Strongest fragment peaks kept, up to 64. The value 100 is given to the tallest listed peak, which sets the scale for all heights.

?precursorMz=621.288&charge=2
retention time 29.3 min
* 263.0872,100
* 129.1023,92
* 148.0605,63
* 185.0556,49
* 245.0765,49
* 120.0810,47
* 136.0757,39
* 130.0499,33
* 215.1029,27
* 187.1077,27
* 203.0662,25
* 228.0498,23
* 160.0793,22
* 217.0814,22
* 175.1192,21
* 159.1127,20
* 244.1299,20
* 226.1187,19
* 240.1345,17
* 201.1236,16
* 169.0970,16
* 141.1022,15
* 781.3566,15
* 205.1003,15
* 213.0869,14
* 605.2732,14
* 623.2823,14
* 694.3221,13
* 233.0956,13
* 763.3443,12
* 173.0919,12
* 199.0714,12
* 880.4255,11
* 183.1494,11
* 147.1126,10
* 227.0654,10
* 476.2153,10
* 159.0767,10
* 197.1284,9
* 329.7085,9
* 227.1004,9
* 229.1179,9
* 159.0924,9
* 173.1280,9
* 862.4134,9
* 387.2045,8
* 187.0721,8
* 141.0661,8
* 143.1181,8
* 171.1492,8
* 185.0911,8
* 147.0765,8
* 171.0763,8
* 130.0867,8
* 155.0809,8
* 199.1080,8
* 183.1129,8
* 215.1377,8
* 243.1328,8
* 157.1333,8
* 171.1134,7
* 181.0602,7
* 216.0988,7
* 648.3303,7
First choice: MTDKFASVVDE, probability 99%
Modified residues: none; Elemental formula: C53H84N12O20S; Share of listed intensity explained: 36%; Backbone bonds with an ion: 8 of 10; Protein match: V-type proton ATPase catalytic subunit A (AA0117_g2451, A0A177DS18); Order not shown by the fragments: M1-T2, D3-K4
What each peak is:
148.0605 y1
263.0872 y2
233.0956 b2
476.2153 b4
623.2823 b5
694.3221 b6
781.3566 b7
880.4255 b8
130.0499 y1-H2O
245.0765 y2-H2O
605.2732 b5-H2O
763.3443 b7-H2O
862.4134 b8-H2O
205.1003 a2
120.0810 imm(F)

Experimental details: The sample: organism: Alternaria alternata; material: resting conidia. The proteins were cleaved with trypsin. Spectrometer: Q Exactive.